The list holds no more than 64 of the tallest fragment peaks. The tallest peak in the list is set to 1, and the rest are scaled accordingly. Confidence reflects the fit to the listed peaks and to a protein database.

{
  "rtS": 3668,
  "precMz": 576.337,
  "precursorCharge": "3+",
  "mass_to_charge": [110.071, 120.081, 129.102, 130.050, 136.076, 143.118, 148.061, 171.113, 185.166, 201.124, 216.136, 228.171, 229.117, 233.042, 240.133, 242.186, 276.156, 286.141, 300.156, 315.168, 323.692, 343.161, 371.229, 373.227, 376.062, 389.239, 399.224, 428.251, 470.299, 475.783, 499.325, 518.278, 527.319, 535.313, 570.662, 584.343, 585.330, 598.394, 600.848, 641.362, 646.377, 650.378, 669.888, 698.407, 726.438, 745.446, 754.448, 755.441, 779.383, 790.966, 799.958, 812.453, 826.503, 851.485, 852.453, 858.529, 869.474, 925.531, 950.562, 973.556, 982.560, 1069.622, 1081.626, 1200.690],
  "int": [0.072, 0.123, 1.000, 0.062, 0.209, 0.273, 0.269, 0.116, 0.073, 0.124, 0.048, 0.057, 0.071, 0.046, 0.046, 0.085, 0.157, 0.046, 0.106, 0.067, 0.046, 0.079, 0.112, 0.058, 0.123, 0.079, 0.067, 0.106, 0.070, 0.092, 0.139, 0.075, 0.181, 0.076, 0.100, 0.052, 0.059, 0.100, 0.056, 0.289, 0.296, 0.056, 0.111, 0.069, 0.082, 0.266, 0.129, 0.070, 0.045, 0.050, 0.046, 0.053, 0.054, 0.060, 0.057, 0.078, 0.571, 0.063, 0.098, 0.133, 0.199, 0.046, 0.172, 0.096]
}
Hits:
  KGELVGGLDIVKELKE - 0.99
Backbone bonds with an ion: 14 of 15
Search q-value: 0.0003
Source protein: Glutaredoxin-3 (GLRX3, O76003)
Protein positions: 308-323
Observed mass: 1725.989 Da
Interpreted peaks:
| m/z | ion |
|---|---|
| 130.050 | y(1)-H2O |
| 143.118 | int GL-CO |
| 148.061 | y(1) |
| 171.113 | int GL |
| 201.124 | int LD-CO |
| 228.171 | int VK |
| 229.117 | int LD |
| 242.186 | int LK |
| 276.156 | y(2) |
| 286.141 | int GLD |
| 300.156 | int GEL |
| 315.168 | b(3) |
| 323.692 | y(5)++ |
| 343.161 | int GGLD |
| 371.229 | y(3)-H2O |
| 373.227 | y(6)++ |
| 389.239 | y(3) |
| 399.224 | int GELV |
| 428.251 | b(4) |
| 470.299 | int IVKE |
| 499.325 | a(5) |
| 518.278 | y(4) |
| 527.319 | b(5) |
| 535.313 | y(9)-NH3++ |
| 570.662 | precursor-NH3+++ |
| 584.343 | b(6) |
| 600.848 | y(11)++ |
| 641.362 | b(7) |
| 646.377 | y(5) |
| 650.378 | y(12)++ |
| 669.888 | b(13)++ |
| 698.407 | y(13)-NH3++ |
| 726.438 | b(14)++ |
| 745.446 | y(6) |
| 754.448 | b(8) |
| 799.958 | y(15)++ |
| 852.453 | b(9)-NH3 |
| 858.529 | y(7) |
| 869.474 | b(9) |
| 973.556 | y(8) |
| 982.560 | b(10) |
| 1069.622 | y(9)-NH3 |
| 1081.626 | b(11) |
| 1200.690 | y(11) |

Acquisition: Organisms in this study: Escherichia coli and Homo sapiens. Sample conditions: strain: A549; material: cells. The peptides were analyzed without enzymatic digestion. Setup: Orbitrap Exploris 480, HCD.